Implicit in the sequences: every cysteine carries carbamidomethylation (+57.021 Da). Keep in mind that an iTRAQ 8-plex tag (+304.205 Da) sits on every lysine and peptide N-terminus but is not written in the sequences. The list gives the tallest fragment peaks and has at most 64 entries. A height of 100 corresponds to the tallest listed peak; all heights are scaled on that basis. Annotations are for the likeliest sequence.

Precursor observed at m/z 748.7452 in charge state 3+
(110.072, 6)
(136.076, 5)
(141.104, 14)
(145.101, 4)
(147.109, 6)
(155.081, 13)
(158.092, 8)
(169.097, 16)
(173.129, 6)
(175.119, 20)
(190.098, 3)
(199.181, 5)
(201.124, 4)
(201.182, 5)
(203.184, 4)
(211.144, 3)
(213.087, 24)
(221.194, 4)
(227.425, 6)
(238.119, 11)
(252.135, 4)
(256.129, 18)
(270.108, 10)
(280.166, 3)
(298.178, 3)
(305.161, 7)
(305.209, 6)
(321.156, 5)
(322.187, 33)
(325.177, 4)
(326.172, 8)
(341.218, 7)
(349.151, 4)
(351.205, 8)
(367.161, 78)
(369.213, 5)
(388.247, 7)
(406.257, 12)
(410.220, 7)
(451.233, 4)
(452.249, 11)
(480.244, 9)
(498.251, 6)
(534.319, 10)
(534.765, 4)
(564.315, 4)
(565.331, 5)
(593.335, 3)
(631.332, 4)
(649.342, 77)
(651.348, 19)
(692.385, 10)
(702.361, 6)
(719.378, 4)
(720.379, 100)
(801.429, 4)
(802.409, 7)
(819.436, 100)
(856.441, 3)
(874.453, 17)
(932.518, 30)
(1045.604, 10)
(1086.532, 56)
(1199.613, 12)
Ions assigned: int. AP-CO at 141.104, int. PG at 155.081, y1-NH3 at 158.092, int. AP at 169.097, int. SI-CO at 173.129, y1 at 175.119, int. SI at 201.124, int. LP at 211.144, int. PD at 213.087, int. PAS-H2O at 238.119, int. PGP at 252.135, int. PAS at 256.129, int. GPD at 270.108, y2-NH3 at 305.161, y2 at 322.187, y5^2+ at 326.172, int. PGPD at 367.161, int. LPAS at 369.213, b1 at 406.257, y7^2+ at 410.220, y3 at 451.233, int. PGPDL at 480.244, int. PASIE at 498.251, b2 at 534.319, y4 at 564.315, b3-H2O at 631.332, b3 at 649.342, y5 at 651.348, a4 at 692.385, b4-H2O at 702.361, b4 at 720.379, y7-H2O at 801.429, y7-NH3 at 802.409, y7 at 819.436, b6-H2O at 856.441, b6 at 874.453, y8 at 932.518, y9 at 1045.604, b8 at 1086.532, b9 at 1199.613
Assignment: TQDAPGPDLILPASIEFR [0.99]
PTMs: only the fixed ones
Elemental formula: C94[13C]7H162N25[15N]O31
Theoretical neutral mass: 2243.2105 Da
Explained intensity: 87%
Bonds covered: 14 of 17
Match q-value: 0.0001
Observed mass: 2243.214 Da
Residues the ladder does not order: P5-G6, P7-D8, P12-A13

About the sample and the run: The sample under study is from Capra hircus. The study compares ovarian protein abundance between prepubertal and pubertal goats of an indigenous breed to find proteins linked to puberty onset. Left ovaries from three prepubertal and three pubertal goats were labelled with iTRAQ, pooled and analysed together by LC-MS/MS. The sample: strain: Anhui white goat; material: ovary; itraq mix: prepubertal and pubertal ovaries. Cleavage enzyme: trypsin. Note that the instrument was Q Exactive HF.